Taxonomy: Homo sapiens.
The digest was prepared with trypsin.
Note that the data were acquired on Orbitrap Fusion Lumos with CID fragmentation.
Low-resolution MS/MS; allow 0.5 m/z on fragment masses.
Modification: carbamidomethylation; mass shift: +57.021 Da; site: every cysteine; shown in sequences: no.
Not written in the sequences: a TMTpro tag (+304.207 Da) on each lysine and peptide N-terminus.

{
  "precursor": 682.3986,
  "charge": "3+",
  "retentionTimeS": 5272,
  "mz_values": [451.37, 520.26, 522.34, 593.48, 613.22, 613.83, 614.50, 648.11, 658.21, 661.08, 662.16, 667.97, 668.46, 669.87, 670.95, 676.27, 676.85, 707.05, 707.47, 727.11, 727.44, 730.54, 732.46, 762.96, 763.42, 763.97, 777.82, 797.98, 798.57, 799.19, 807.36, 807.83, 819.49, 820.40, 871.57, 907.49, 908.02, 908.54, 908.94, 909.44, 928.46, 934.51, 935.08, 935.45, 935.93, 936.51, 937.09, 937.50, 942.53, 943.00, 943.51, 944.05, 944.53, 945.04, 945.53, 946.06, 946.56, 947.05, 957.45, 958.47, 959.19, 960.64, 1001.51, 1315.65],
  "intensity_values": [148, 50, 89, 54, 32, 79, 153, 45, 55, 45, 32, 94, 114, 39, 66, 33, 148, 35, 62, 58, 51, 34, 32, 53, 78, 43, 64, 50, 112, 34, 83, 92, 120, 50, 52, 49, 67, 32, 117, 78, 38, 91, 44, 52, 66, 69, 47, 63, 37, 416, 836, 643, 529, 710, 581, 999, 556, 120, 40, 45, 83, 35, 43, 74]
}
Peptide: no peptide assigned
Measured neutral mass: 2044.174 Da